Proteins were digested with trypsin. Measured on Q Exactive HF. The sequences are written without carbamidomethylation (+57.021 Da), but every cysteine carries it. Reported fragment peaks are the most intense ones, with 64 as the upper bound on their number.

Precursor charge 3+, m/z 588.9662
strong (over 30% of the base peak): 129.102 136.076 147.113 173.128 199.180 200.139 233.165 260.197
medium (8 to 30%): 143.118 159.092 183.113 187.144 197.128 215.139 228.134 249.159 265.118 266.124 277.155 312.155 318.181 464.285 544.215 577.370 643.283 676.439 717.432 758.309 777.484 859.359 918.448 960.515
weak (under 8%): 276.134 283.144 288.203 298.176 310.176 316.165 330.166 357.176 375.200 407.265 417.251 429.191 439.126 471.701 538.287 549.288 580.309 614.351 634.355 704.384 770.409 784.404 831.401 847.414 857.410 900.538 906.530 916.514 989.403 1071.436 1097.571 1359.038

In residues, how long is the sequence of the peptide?
The peptide has 15 residues.

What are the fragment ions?
y1 +K (147.113) | y2 +L (260.197) | y3 +F (407.265) | y4 +G (464.285) | y5 +I (577.370) | y6 +V (676.439) | y7 +T (777.484) | y8 +E (906.530) | b2 +HQ (266.124) | b3 +Y (429.191) | b4 +D (544.215) | b5 +V (643.283) | b6 +D (758.309) | b7 +T (859.359) | y1-H2O (129.102) | b9-H2O (1071.436) | int ETV-H2O (312.155) | int IGF (318.181) | int ETV (330.166) | int VIGF (417.251) | Y immonium (136.076)

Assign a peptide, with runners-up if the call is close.
HQYDVDTETVIGFLK (firm, 99%)

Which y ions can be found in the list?
y1, y2, y3, y4, y5, y6, y7 and y8.

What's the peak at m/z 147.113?
Ion: y1. m/z: 147.113. Corresponds to the last residue (K), charge 1+.

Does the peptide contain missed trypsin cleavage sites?
There are none.

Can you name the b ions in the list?
b2, b3, b4, b5, b6 and b7.